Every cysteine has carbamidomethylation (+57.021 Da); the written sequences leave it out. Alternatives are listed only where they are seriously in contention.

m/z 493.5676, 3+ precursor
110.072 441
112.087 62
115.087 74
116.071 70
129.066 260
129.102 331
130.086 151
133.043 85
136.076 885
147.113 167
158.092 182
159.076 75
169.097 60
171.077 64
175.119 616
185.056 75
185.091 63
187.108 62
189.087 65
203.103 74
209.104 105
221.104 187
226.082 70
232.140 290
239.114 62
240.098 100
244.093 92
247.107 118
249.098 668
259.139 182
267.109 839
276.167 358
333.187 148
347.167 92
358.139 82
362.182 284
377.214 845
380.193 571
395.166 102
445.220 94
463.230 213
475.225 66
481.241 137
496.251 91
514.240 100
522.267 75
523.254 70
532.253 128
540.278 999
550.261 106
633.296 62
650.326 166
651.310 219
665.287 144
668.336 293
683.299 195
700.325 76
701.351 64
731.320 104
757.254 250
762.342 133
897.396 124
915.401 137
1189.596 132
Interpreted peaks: [(175.119, "y1"), (276.167, "y2"), (377.214, "y3"), (540.278, "y4"), (668.336, "y5"), (267.109, "b2"), (380.193, "b3"), (481.241, "b4"), (683.299, "b6"), (158.092, "y1-NH3"), (259.139, "y2-NH3"), (522.267, "y4-H2O"), (523.254, "y4-NH3"), (650.326, "y5-H2O"), (651.310, "y5-NH3"), (249.098, "b2-H2O"), (362.182, "b3-H2O"), (463.230, "b4-H2O"), (665.287, "b6-H2O"), (239.114, "a2"), (171.077, "int(TS-H2O)"), (185.091, "int(TT-H2O)"), (189.087, "int(TS)"), (203.103, "int(TT)"), (244.093, "int(DQ)"), (110.072, "imm. H"), (112.087, "imm. R-NH3"), (136.076, "imm. Y")]
Call: EHLTSDQQYTTR, high, 99%
Modifications: none
Error: +0.8 ppm
Matched intensity: 67%
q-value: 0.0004
Order taken from the database: E1-H2, S5-D6

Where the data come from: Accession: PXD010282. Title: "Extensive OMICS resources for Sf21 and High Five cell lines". Species in the dataset: Spodoptera frugiperda and Trichoplusia ni. Sample conditions: strain: Sf21; material: cells; extract: tryptic peptides, high pH reversed-phase prefractionated; method: MaxQuant Andromeda peak list, HCD FTMS. The enzyme used for digestion was trypsin. The software merged each recognised isotope cluster into one peak at charge 1.